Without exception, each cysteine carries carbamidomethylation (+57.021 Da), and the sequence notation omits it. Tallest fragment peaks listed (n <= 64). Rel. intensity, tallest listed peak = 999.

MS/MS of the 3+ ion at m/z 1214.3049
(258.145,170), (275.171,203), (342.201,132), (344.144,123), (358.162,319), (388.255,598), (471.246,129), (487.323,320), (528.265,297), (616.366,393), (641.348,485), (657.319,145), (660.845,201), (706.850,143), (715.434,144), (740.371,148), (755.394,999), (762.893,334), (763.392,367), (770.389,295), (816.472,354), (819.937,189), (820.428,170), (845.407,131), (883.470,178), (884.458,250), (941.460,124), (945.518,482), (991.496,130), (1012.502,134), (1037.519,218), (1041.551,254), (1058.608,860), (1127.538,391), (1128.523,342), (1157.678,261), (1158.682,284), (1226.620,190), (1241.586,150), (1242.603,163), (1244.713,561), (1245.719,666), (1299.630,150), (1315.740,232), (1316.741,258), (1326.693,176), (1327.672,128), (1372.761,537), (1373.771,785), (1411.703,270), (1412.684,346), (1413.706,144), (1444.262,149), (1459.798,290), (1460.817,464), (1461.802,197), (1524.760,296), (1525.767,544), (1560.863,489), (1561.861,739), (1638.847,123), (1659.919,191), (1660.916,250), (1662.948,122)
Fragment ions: y2-NH3 258.15; y2 275.17; b3 342.20; int EDV 344.14; int IED 358.16; y3 388.26; int IIED 471.25; y4 487.32; b5 528.27; y5 616.37; b6 641.35; y6 715.43; b7 755.39; y7 816.47; y8 945.52; b10 1037.52; y9 1058.61; y10 1157.68; y10 isotope 1158.68; y11 1244.71; y11 isotope 1245.72; y12 1315.74; y12 isotope 1316.74; y13 1372.76; y13 isotope 1373.77; b13 1411.70; y14 1459.80; b14 1524.76; b14 isotope 1525.77; y15 1560.86; y15 isotope 1561.86; y16 1659.92; y16 isotope 1660.92
Candidate: LVEGEINPGQTCLIIEDVVTSGASVLETVEVLQK as its M+1 isotope
Confidence: high
Could also be: n/a
PTMs: only the fixed ones; Formula: C158H267N39O56S; Protein match: Uridine 5'-monophosphate synthase (Umps, G3GSP0); Protein's organism: Cricetulus griseus; Order taken from the database: L1-E3, G4-E5, P8-Q10, T11-L13, I15-V18, Q33-K34

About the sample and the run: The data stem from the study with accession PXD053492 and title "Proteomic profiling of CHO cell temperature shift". The sample was taken from Cricetulus griseus. Sample conditions: strain: CHO-K1 (monoclonal antibody producing); material: cells; medium: SFM-II; treatment: 37 °C (no shift). Digestion: trypsin. Run on Orbitrap Eclipse, fragmented with HCD.